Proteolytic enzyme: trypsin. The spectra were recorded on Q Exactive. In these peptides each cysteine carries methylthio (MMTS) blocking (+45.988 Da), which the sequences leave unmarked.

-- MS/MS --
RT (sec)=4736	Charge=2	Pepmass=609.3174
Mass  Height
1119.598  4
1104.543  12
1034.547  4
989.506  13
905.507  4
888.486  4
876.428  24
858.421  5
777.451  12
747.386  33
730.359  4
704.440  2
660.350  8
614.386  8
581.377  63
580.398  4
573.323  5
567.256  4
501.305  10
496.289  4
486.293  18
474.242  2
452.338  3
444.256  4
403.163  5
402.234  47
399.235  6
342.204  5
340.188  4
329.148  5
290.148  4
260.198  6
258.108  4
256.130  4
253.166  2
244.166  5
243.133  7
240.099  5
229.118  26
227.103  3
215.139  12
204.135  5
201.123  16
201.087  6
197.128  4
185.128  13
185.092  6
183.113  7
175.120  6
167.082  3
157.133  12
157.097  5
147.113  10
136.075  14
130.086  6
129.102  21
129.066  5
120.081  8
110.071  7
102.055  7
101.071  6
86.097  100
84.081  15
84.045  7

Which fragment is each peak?
y1 +K 147.113 | y2 +L 260.198 | y4 +PE 486.293 | y5 +S 573.323 | y6 +S 660.350 | y7 +S 747.386 | y8 +E 876.428 | y9 +L 989.506 | y10 +D 1104.543 | b2 +ID 229.118 | b3 +L 342.204 | y1-18 129.102 | y1-17 130.086 | y7-17 730.359 | y8-18 858.421 | a2 201.123 | internal-SP-28 157.097 | internal-SP-18 167.082 | internal-SP 185.092 | internal-LE-28 215.139 | internal-PE 227.103 | internal-LE 243.133 | internal-PEL 340.188 | immonium E-18 84.045 | immonium K-17 84.081 | immonium L/I 86.097 | immonium E 102.055

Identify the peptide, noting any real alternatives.
- IDLESSSPELK (confidence 99%)